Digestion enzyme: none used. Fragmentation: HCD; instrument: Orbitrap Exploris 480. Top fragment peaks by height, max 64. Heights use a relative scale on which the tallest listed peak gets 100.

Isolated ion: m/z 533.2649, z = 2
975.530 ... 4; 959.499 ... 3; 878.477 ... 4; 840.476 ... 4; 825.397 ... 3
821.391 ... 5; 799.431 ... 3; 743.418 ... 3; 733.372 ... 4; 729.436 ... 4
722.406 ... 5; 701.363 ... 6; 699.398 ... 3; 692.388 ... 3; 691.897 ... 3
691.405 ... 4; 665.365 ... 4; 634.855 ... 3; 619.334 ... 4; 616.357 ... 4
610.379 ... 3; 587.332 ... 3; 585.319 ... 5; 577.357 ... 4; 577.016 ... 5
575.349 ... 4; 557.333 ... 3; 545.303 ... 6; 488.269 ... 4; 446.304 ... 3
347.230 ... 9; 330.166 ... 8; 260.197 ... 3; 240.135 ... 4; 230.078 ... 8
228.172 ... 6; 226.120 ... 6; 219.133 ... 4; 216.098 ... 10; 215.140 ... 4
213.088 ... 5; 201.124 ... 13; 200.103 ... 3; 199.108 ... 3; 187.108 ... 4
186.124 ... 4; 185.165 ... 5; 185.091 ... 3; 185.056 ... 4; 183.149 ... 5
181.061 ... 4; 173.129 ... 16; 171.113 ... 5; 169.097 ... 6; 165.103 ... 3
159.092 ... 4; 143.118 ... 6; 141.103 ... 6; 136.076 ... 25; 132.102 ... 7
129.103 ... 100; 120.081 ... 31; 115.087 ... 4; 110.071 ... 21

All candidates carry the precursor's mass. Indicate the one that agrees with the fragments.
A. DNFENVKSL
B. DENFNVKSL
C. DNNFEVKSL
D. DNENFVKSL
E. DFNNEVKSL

(C)
b and y ions matched in the spectrum: 5 for A, 4 for B, 7 for C, 5 for D and 5 for E.

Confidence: 99%
Identified fragments: y1+ +L = 132.102; y2+ +S = 219.133; y3+ +K = 347.230; y4+ +V = 446.304; y5+ +E = 575.349; y6+ +F = 722.406; b2+ +DN = 230.078; y2-H2O+ = 201.124; y4-NH3++ = 215.140; y5-H2O+ = 557.333; imm(F) = 120.081